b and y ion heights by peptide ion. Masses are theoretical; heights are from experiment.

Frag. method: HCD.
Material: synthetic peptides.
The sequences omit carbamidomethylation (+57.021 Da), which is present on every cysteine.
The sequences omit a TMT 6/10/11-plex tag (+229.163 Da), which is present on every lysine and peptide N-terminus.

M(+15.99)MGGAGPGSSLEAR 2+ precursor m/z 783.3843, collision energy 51
175.1190	999	y1
246.1561	769	y2
375.1987	50	y3
488.2827	80	y4
508.2461	30	b2
575.3148	110	y5
622.2890	70	b4
662.3468	40	y6
693.3261	50	b5
719.3682	40	y7
750.3476	120	b6
816.4210	70	y8
873.4424	40	y9
944.4796	20	y10
1001.5010	30	y11
1058.5225	80	y12

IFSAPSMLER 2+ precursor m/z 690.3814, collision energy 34
175.1190	869	y1
304.1616	60	y2
343.2543	919	b1
417.2456	60	y3
490.3227	330	b2
548.2861	40	y4
577.3547	290	b3
635.3181	20	y5
648.3918	639	b4
732.3709	320	y6
745.4446	20	b5
803.4080	180	y7
832.4766	300	b6
890.4400	370	y8
963.5171	290	b7
1037.5084	999	y9
1076.6012	150	b8
1205.6438	260	b9

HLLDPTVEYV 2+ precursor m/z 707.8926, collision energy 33
118.0863	30	y1
281.1496	110	y2
367.2291	40	b1
403.2421	40	b5++
453.7660	130	b6++
480.3132	70	b2
503.3002	20	b7++
567.8215	70	b8++
593.3973	80	b3
708.4242	999	b4
906.5247	60	b6
1005.5930	40	b7
1134.6356	70	b8

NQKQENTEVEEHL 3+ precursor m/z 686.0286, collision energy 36
269.1608	519	y2
344.2131	50	b1
398.2034	100	y3
415.2684	70	b3++
472.2717	40	b2
479.2977	80	b4++
527.2460	40	y4
543.8190	150	b5++
600.8405	150	b6++
626.3144	30	y5
651.3643	200	b7++
715.8856	999	b8++
765.4199	460	b9++
829.9411	759	b10++
894.4624	629	b11++
1430.7640	10	b8

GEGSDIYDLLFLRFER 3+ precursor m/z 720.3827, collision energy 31
175.1190	320	y1
287.1917	20	b1
304.1616	20	y2
360.7112	10	y5++
416.2343	50	b2
434.2454	20	y6++
451.2299	60	y3
490.7874	20	y7++
547.3295	999	y8++
560.2878	20	b4
604.8430	40	y9++
607.3311	20	y4
675.3147	420	b5
686.3746	20	y10++
742.9166	390	y11++
788.3987	260	b6
800.4301	10	y12++
854.9590	70	b13++
867.4835	30	y6
872.4568	80	y14++
928.4932	40	b14++
951.4621	40	b7
980.5676	20	y7
993.0145	440	b15++
1066.4890	659	b8
1179.5731	90	b9
1208.6786	10	y9
1292.6571	30	b10

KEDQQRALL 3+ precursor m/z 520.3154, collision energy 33
132.1019	70	y1
245.1860	60	y2
294.2177	80	b1++
358.7390	160	b2++
416.2525	999	b3++
472.3242	10	y4
480.2817	170	b4++
544.3110	110	b5++
600.3828	50	y5
622.3616	30	b6++
714.4222	30	b8++
728.4413	380	y6
843.4683	60	y7
972.5109	50	y8

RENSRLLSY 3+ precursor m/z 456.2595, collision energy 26
182.0812	999	y1
193.6393	135	b1++
258.1606	192	b2++
269.1132	768	y2
315.1821	115	b3++
436.7486	115	b5++
549.8327	115	b7++
593.3487	135	b8++
738.4145	77	y6
852.4574	154	y7

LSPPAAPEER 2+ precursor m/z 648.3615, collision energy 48
175.1190	999	y1
304.1616	689	y2
343.2543	769	b1
385.1956	20	y7++
430.2863	659	b2
433.2041	20	y3
527.3391	40	b3
530.2569	180	y4
601.2940	70	y5
672.3311	50	y6
695.4290	110	b5
766.4661	40	b6
769.3839	100	y7
866.4366	90	y8
953.4687	50	y9

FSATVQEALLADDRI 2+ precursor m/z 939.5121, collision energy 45
288.2030	999	y2
377.2386	759	b1
403.2299	919	y3
464.2707	529	b2
535.3077	599	b3
589.2940	140	y5
636.3555	919	b4
735.4238	480	b5
863.4824	320	b6
886.4993	90	y8
992.5250	280	b7
1063.5621	110	b8

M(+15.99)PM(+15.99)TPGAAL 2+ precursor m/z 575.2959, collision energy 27
132.1019	241	y1
203.1390	529	y2
377.2056	144	b1
428.2504	554	y5
529.2980	60	y6
621.2938	229	b3
722.3414	999	b4
876.4156	277	b6
947.4528	746	b7
1018.4899	241	b8

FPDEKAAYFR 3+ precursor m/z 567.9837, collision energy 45
175.1190	999	y1
322.1874	170	y2
377.2386	849	b1
474.2914	40	b2
485.2507	130	y3
492.7950	70	y6++
538.3130	410	b5++
556.2878	170	y4
557.3163	280	y7++
573.8316	320	b6++
589.3184	589	b3
609.3502	180	b7++
614.8298	30	y8++
627.3250	220	y5
663.3562	240	y9++
690.8818	20	b8++
718.3609	130	b4
984.5828	30	y6
1113.6254	40	y7
1228.6523	30	y8
1325.7051	70	y9

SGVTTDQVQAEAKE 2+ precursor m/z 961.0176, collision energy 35
317.2022	222	b1
374.2237	296	b2
473.2921	592	b3
505.3183	370	y2
574.3398	296	b4
576.3555	592	y3
675.3875	148	b5
705.3980	259	y4
776.4351	407	y5
790.4144	999	b6
887.4910	555	b13++
904.4937	333	y6
918.4730	481	b7
1003.5621	185	y7
1017.5414	333	b8
1131.6207	333	y8
1145.6000	222	b9
1216.6371	148	b10
1246.6477	111	y9
1345.6797	185	b11
1347.6953	148	y10
1416.7168	74	b12
1448.7430	148	y11
1604.8329	37	y13